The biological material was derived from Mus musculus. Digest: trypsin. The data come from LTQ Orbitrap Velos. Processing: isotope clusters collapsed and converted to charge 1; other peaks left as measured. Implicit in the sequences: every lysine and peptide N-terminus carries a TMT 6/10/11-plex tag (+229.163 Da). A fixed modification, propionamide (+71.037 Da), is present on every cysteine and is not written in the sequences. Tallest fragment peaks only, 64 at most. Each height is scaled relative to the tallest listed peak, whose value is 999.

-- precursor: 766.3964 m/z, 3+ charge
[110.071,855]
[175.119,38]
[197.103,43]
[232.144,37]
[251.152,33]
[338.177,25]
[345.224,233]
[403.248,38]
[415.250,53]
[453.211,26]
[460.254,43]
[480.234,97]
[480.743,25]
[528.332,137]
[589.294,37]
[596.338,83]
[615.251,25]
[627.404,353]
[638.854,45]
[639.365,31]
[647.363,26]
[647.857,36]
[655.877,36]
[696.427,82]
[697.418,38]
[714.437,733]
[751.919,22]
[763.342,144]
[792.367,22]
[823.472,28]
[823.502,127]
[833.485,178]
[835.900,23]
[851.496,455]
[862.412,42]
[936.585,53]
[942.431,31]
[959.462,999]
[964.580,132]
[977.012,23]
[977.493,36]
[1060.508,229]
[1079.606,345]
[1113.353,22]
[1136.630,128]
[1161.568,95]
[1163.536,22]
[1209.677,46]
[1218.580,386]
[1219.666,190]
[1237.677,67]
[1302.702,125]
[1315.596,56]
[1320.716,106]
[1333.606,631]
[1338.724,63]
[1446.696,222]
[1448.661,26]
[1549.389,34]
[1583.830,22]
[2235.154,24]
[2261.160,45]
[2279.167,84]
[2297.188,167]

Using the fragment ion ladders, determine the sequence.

The precursor is at m/z 766.3964, its charge is 3+, and its neutral mass is 2296.167 Da.

y series (read from the C-terminus; start 19.018, water plus a proton):
y1 175.119: +156.101 = R
y2 232.144: +57.025 = G
y3 345.224: +113.080 = L/I
y4 460.254: +115.030 = D
y5 589.294: +129.040 = E
y6 763.342: +174.048 = C(+71.04)
y7 862.412: +99.070 = V
y8 959.462: +97.050 = P
y9 1060.508: +101.046 = T
y10 1161.568: +101.060 = T
y11 1218.580: +57.012 = G
y12 1333.606: +115.026 = D
y13 1446.696: +113.090 = L/I
Gap between the last y ion and the whole peptide (MH+): 850.48 = a stretch that the mass alone does not identify

With a proton (1.007) as the starting point, the b ladder from the N-terminus reads:
b2 415.250: +414.243 = a gap, perhaps A + N, or G + Q, after taking off the terminal +229.16
b3 528.332: +113.082 = L/I
b4 627.404: +99.072 = V
b5 714.437: +87.033 = S
b6 851.496: +137.059 = H
b7 964.580: +113.084 = L/I
b8 1079.606: +115.026 = D
b9 1136.630: +57.024 = G
b10 1237.677: +101.047 = T
b11 1338.724: +101.047 = T

Combined: {414.243}LVSHLDGTTPVCEDLGR. These steps give only the mass of each gap. Mass does not tell L from I, so L stands for either.

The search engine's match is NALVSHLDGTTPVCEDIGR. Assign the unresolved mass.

- [TMT6plex]-NA: calculated 414.243, observed 414.243
The whole peptide comes to 2296.168 Da, against 2296.167 measured.

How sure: 99%
Fragment matches: y1 175.12 | y2 232.14 | y3 345.22 | y4 460.25 | y5 589.29 | y6 763.34 | y7 862.41 | y8 959.46 | y8^2 480.23 | y9 1060.51 | y10 1161.57 | y11 1218.58 | y12 1333.61 | y13 1446.70 | y15^2 835.90 | y18^2 977.49 | b2 415.25 | b3 528.33 | b4 627.40 | b5 714.44 | b6 851.50 | b7 964.58 | b8 1079.61 | b9 1136.63 | b10 1237.68 | b11 1338.72 | y8-NH3 942.43 | y12-H2O 1315.60 | b5-H2O 696.43 | b5-NH3 697.42 | b6-H2O 833.49 | b10-H2O 1219.67 | b11-H2O 1320.72 | a6 823.50 | a7 936.59 | a10 1209.68 | precursor 2297.19 | HL internal 251.15 | SHLD internal 453.21 | Imm-H 110.07